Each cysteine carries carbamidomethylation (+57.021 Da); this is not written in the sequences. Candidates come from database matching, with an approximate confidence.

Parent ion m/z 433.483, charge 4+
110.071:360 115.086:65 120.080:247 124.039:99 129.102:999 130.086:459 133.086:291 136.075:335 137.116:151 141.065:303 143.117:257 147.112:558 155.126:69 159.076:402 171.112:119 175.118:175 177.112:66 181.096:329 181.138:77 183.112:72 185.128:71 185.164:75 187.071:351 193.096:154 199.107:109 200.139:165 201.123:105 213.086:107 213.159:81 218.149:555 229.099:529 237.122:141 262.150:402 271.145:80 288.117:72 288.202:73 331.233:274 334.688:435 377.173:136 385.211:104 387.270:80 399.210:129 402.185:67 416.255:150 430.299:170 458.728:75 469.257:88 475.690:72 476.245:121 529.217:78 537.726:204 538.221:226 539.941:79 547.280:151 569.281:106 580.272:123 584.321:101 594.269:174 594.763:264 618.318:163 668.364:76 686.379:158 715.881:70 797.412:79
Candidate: LGETYKDHENIVIAK via the M+1 peak, highly likely
Calculated monoisotopic mass: 1728.9046 Da | Matched intensity: 37% | From protein: Protein disulfide-isomerase (P4HB, P07237) | Residues: 410-424 | Taxon: Homo sapiens | Observed mass: 1729.903 Da (M+1 peak) | Residues whose order the peaks leave open: L1-G2, T4-N10
Fragment matches: immonium H 110.071, y(1)-H2O 129.102, y(1)-NH3 130.086, immonium Y 136.075, a(2) 143.117, y(1) 147.112, b(2) 171.112, y(2)-H2O 200.139, y(2)-NH3 201.123, y(2) 218.149, internal-GET 288.117, y(3) 331.233, y(4) 430.299, b(10)^2 594.269, y(12)^2 715.881

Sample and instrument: The biological source of the sample is Homo sapiens. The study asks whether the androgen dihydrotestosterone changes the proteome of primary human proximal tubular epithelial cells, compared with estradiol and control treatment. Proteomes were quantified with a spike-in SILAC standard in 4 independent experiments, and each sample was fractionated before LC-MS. Recorded for this sample: material: primary proximal tubular epithelial cells; method: SILAC spike-in (heavy reference), Q Exactive. Note that fragmentation was by HCD.